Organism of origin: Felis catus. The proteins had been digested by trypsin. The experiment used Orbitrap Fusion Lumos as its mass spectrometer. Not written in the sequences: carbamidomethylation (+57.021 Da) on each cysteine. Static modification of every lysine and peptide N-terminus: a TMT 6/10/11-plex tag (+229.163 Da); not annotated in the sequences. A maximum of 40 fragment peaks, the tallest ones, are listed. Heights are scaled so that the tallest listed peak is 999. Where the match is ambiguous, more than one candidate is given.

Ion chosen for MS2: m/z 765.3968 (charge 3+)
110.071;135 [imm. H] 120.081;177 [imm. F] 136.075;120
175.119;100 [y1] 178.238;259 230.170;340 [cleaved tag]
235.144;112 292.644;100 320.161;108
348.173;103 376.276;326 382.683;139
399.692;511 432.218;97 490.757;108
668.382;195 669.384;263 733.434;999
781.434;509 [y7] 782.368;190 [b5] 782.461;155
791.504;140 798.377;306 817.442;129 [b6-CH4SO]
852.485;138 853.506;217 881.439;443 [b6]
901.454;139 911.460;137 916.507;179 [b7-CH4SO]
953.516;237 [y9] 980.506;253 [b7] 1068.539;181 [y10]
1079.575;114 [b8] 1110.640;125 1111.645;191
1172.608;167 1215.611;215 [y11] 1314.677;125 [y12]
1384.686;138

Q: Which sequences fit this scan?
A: GM[Oxidation]NFSVVVFDTAPTGHTLR - confident

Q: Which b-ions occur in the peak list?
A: b5, b6, b7 and b8.

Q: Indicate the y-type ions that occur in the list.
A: y1, y7, y9, y10, y11 and y12.

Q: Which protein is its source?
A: ArsA/GET3 Anion-transporting ATPase-like domain-containing protein (GET3, A0ABI8AKK6), residues 157 to 175.